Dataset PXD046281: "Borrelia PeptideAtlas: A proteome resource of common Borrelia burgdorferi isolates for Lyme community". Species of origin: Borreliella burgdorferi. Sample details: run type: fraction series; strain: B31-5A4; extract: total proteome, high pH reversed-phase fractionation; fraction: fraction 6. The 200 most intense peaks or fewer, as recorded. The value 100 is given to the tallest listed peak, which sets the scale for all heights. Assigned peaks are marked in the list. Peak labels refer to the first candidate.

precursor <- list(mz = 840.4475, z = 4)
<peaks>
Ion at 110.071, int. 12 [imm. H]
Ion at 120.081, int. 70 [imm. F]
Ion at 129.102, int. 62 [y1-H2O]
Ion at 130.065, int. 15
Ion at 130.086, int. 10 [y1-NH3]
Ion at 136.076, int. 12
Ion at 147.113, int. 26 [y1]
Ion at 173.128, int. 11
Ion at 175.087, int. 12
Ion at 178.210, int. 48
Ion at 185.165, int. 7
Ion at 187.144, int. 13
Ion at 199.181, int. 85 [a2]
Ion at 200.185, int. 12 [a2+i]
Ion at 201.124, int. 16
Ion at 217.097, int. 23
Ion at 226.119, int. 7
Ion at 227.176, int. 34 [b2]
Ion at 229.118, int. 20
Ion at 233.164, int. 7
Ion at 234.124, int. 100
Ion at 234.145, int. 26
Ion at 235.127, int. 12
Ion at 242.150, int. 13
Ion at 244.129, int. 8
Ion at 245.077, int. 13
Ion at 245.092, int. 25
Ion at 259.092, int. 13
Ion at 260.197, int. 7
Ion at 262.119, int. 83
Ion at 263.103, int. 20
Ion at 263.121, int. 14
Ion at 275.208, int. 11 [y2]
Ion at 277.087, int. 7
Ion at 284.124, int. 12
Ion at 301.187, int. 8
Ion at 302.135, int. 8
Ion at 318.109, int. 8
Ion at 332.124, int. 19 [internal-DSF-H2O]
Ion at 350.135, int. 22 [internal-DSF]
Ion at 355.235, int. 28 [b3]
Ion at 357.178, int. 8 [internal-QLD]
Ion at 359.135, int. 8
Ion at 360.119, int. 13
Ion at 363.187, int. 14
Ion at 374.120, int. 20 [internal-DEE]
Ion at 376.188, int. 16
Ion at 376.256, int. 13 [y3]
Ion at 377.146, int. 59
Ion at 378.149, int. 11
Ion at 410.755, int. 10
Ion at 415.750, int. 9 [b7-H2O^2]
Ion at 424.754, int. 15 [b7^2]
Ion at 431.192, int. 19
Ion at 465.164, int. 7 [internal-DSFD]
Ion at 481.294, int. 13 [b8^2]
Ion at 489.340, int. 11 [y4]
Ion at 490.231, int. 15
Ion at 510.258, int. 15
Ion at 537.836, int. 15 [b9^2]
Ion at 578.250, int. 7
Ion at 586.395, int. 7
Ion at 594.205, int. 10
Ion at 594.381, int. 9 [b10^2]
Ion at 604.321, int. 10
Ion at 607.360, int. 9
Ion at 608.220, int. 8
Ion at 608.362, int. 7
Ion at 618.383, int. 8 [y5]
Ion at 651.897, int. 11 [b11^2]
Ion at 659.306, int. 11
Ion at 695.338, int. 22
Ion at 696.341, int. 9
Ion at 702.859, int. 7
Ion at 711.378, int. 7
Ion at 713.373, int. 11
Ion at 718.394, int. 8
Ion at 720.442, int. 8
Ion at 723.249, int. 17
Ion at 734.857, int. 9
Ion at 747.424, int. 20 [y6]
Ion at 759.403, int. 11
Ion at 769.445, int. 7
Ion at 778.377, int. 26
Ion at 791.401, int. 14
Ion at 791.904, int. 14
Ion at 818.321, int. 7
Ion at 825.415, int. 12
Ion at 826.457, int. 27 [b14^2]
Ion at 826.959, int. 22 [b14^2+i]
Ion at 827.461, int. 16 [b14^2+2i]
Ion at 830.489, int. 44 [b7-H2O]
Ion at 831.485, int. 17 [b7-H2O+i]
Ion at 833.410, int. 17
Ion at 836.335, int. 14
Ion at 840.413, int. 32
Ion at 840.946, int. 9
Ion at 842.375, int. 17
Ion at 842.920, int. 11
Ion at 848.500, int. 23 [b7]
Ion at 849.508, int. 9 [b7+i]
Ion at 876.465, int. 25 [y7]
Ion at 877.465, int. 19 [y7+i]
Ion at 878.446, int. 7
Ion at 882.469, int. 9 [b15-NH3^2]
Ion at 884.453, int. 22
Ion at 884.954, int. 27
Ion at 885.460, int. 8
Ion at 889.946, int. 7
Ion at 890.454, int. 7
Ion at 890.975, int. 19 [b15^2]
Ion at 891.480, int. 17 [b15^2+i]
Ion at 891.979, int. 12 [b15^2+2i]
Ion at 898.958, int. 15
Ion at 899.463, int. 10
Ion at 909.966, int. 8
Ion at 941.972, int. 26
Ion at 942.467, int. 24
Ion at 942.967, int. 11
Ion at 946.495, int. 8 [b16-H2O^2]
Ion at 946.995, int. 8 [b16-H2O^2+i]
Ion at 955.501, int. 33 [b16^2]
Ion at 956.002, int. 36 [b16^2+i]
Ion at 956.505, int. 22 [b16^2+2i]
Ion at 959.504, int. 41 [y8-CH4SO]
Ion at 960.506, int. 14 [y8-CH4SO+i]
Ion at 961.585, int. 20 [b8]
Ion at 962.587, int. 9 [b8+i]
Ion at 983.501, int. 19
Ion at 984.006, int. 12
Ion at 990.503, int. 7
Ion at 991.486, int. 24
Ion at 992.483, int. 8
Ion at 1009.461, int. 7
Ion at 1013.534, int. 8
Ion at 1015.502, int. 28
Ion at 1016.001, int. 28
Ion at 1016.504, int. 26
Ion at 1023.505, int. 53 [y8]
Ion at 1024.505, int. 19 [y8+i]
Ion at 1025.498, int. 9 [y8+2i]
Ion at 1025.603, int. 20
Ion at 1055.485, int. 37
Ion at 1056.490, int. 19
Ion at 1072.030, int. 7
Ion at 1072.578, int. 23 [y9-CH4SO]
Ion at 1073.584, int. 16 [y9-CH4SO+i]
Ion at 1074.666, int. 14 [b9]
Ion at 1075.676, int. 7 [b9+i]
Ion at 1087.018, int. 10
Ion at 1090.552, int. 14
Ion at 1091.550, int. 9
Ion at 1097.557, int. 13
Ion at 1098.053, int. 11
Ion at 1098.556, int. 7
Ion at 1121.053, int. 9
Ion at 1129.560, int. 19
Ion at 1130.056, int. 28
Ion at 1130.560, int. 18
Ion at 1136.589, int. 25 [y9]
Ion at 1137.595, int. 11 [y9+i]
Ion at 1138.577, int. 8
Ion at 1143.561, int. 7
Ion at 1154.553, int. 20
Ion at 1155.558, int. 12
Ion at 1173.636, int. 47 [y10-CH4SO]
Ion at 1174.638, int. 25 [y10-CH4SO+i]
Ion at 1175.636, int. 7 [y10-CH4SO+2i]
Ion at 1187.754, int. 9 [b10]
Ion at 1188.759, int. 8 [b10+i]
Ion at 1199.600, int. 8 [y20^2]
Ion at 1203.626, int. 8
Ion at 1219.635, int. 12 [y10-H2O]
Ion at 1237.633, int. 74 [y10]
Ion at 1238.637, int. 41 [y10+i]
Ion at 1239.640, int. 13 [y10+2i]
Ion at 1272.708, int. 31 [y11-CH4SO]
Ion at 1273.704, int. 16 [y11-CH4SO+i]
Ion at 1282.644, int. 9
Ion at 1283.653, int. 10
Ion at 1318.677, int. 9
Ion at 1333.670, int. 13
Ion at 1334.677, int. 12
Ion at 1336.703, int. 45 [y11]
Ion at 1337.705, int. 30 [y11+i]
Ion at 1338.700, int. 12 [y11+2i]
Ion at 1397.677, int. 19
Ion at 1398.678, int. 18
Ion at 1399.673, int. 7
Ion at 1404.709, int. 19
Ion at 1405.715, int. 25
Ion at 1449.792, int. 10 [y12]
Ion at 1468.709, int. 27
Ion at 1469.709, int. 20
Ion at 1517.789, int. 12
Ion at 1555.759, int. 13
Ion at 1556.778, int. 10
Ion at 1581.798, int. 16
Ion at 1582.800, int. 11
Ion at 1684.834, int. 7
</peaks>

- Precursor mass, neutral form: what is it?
  From (m/z − 1.00728) × 4 we get 3357.761 Da.

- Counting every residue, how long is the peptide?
  The peptide has 28 residues.

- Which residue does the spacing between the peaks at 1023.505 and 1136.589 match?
  The spacing comes out at 113.084. That corresponds to leucine or isoleucine (L/I), residue mass 113.084.

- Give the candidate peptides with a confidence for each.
  LIQLDKHILIDSFDEEIVTIM(+15.99)EEELTKK
Confidence: very high

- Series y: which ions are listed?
  y1, y2, y3, y4, y5, y6, y7, y8, y9, y10, y11, y12 and y20.

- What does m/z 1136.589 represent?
  Assignment for m/z 1136.589: y9, i.e. the last 9 residues (IMEEELTKK), charge 1+.